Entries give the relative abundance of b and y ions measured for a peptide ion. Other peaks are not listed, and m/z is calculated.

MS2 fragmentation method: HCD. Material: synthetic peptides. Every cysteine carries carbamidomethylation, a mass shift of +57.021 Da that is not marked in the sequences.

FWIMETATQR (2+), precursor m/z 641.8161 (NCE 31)
175.12	10	y(1)
303.18	3	y(2)
334.15	100	b(2)
404.23	6	y(3)
418.70	1	y(7)(2+)
447.24	10	b(3)
475.26	8	y(4)
576.31	25	y(5)
705.35	29	y(6)
836.39	52	y(7)
949.48	43	y(8)
1135.56	1	y(9)

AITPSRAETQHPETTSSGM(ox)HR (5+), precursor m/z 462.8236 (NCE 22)
175.12	2	y(1)
185.13	43	b(2)
230.11	1	y(3)(2+)
258.62	3	y(4)(2+)
286.18	10	b(3)
302.14	5	y(5)(2+)
312.18	3	y(2)
345.65	2	y(6)(2+)
373.50	15	y(10)(3+)
396.18	1	y(7)(2+)
419.19	2	y(11)(3+)
446.70	2	y(8)(2+)
459.21	100	y(3)
473.57	2	b(13)(3+)
495.56	1	y(13)(3+)
559.75	17	y(10)(2+)
603.27	5	y(5)
628.28	2	y(11)(2+)
643.29	2	y(17)(3+)
675.64	9	y(18)(3+)
690.30	2	y(6)

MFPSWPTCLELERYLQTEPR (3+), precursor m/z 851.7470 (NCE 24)
272.17	7	y(2)
279.12	19	b(2)
376.17	1	b(3)
463.20	1	b(4)
531.79	1	y(8)(2+)
649.28	6	b(5)
652.85	2	y(10)(2+)
904.45	4	y(14)(2+)
952.98	100	y(15)(2+)
1046.02	19	y(16)(2+)
1089.54	21	y(17)(2+)
1138.06	92	y(18)(2+)
1211.60	1	y(19)(2+)

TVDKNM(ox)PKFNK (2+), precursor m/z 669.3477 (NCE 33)
201.12	33	b(2)
261.16	90	y(2)
408.22	62	y(3)
569.29	74	y(9)(2+)
633.37	100	y(5)
894.45	69	y(7)
1137.57	56	y(9)

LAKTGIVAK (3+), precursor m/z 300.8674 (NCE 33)
147.11	72	y(1)
159.11	2	y(3)(2+)
185.13	7	b(2)
218.15	100	y(2)
244.17	8	y(5)(2+)
313.22	2	b(3)
317.22	48	y(3)
358.74	4	y(7)(2+)
414.27	7	b(4)
430.30	4	y(4)
471.29	11	b(5)
487.32	18	y(5)
584.38	3	b(6)
588.37	40	y(6)
716.47	1	y(7)

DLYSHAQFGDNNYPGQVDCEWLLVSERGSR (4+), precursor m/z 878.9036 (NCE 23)
175.12	2	y(1)
229.12	3	b(2)
392.18	1	b(3)
601.84	2	y(10)(2+)
624.77	2	b(11)(2+)
663.33	32	y(17)(3+)
681.79	10	b(12)(2+)
687.31	2	b(6)
717.68	5	y(18)(3+)
746.37	5	y(12)(2+)
763.32	16	b(13)(2+)
793.71	1	y(20)(3+)
803.89	7	y(13)(2+)
815.37	6	b(7)
853.42	7	y(14)(2+)
917.45	4	y(15)(2+)
945.96	10	y(16)(2+)
962.44	4	b(8)
994.49	100	y(17)(2+)
1019.46	2	b(9)
1076.02	4	y(18)(2+)
1133.04	2	y(19)(2+)
1134.49	3	b(10)
1248.53	1	b(11)
1362.57	6	b(12)
1525.63	6	b(13)

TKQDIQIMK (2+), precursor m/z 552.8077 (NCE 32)
147.11	27	y(1)
230.15	52	b(2)
278.15	29	y(2)
357.69	4	b(6)(2+)
358.21	15	b(3)
374.21	2	y(6)(2+)
391.24	16	y(3)
414.23	1	b(7)(2+)
438.24	1	y(7)(2+)
473.24	7	b(4)
502.28	36	y(8)(2+)
519.30	13	y(4)
586.32	5	b(5)
632.38	18	y(5)
714.38	10	b(6)
747.41	38	y(6)
875.47	100	y(7)
958.50	4	b(8)
1003.56	2	y(8)

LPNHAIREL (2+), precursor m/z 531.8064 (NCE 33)
132.10	4	y(1)
211.14	7	b(2)
325.19	3	b(3)
369.72	33	y(6)(2+)
401.74	2	b(7)(2+)
417.25	10	y(3)
426.74	22	y(7)(2+)
462.25	3	b(4)
466.26	14	b(8)(2+)
475.26	100	y(8)(2+)
530.33	20	y(4)
533.28	4	b(5)
601.37	47	y(5)
646.37	2	b(6)
738.43	45	y(6)
852.47	43	y(7)
949.52	19	y(8)

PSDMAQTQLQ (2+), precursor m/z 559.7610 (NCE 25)
147.08	100	y(1)
260.16	84	y(2)
300.12	19	b(3)
388.22	10	y(3)
431.16	14	b(4)
489.27	34	y(4)
502.20	30	b(5)
617.33	8	y(5)
630.26	52	b(6)
688.36	4	y(6)
731.30	9	b(7)
859.36	36	b(8)
972.45	28	b(9)